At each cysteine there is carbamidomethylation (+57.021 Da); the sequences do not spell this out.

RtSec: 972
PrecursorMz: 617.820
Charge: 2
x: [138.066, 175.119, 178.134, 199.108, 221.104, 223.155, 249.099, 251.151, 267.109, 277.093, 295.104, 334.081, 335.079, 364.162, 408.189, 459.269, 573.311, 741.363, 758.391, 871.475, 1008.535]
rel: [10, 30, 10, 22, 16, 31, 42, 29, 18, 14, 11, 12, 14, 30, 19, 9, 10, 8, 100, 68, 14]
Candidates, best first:
1. PEHLGQNGVQR (high, 99%)
Modified residues: none
Formula: C51H83N19O17
Monoisotopic mass: 1233.6214 Da
Bonds covered: 6 of 10
Protein match: Complement C3 (C3, A0A9L0RG95)
Taxon: Equus caballus
Observed mass: 1233.625 Da
Termini: one end was not made by the enzyme
Peaks accounted for:
758.391: y7
871.475: y8
249.099: int. EH-H2O
223.155: int. HL-CO
175.119: y1
364.162: b3
251.151: int. HL
199.108: a2
267.109: int. EH
1008.535: y9
573.311: y5
459.269: y4
741.363: y7-NH3

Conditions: The biological material was derived from Equus caballus. Experimental condition: material: synovial fluid; health: healthy; collection: post mortem, abattoir; extract: ProteoMiner low-abundance protein enrichment, on-bead tryptic digest. Proteins were digested with trypsin. The peptides were measured on Q Exactive.